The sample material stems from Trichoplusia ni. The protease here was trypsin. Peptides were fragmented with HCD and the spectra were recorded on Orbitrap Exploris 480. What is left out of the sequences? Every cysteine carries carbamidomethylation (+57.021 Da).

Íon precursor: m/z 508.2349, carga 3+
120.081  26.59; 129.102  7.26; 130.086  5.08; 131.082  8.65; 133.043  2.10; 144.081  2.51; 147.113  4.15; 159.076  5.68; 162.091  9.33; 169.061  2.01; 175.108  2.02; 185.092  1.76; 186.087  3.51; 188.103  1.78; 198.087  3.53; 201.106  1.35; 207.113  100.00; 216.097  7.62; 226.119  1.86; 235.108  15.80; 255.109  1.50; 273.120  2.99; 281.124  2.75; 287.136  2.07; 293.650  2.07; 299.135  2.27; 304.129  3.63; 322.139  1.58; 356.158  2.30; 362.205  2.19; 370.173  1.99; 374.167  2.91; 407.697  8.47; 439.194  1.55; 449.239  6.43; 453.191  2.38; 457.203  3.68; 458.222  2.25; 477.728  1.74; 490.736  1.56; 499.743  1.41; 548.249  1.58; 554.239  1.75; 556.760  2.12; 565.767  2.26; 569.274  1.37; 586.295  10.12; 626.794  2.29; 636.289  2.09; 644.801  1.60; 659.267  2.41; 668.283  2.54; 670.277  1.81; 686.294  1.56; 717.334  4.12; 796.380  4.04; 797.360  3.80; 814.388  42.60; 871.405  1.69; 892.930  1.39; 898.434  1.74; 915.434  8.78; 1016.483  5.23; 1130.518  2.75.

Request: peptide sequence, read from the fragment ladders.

The precursor m/z of 508.2349 at charge 3+ translates to a neutral mass of 1521.683 Da.

Start at 19.018 (water plus a proton) and follow the y series from the C-terminus:
y1 147.113: +128.095 = K
y3 362.205: +215.092 = a gap, perhaps N + T, or Q + S
y4 449.239: +87.034 = S
y5 586.295: +137.056 = H
y6 717.334: +131.039 = M
y7 814.388: +97.054 = P
y8 915.434: +101.046 = T
y9 1016.483: +101.049 = T
y10 1130.518: +114.035 = N
Remainder from the last y ion to MH+: 392.17 = a gap, left open

The b series goes from the N-terminus, and its starting value is a proton (1.007):
b2 235.108: +234.101 = a gap, perhaps A + Y, or F + S, or H + P
b3 322.139: +87.031 = S

Given the precursor mass, the b ion at 322.139 and the y ion at 1130.518 break bonds that are 71.04 apart: A

The steps fix <gap 234.101>SANTTPMHS<gap 215.092>K, where a mass stands for residues that they leave open.

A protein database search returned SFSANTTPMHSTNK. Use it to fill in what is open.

- SF: calculated 234.100, observed 234.101
- TN: calculated 215.091, observed 215.092
Whole peptide: calculated 1521.688 Da, measured 1521.683.

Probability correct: 99%
Labelled peaks: 120.081 is imm. F, 129.102 is y1-H2O, 130.086 is y1-NH3, 131.082 is y2²⁺, 147.113 is y1, 159.076 is int SA, 186.087 is int AN, 188.103 is int NT-CO, 198.087 is int NT-H2O, 207.113 is a2, 216.097 is int NT, 235.108 is b2, 255.109 is int SAN-H2O, 273.120 is int SAN, 287.136 is int ANT, 293.650 is y5²⁺, 304.129 is b3-H2O, 322.139 is b3, 362.205 is y3, 374.167 is int SANT, 407.697 is y7²⁺, 449.239 is y4, 453.191 is int PMHS, 458.222 is y8²⁺, 499.743 is y9-H2O²⁺, 554.239 is int PMHST, 556.760 is y10-H2O²⁺, 565.767 is y10²⁺, 586.295 is y5, 636.289 is y12-NH3²⁺, 644.801 is y12²⁺, 668.283 is int PMHSTN, 717.334 is y6, 796.380 is y7-H2O, 797.360 is y7-NH3, 814.388 is y7, 915.434 is y8, 1016.483 is y9, 1130.518 is y10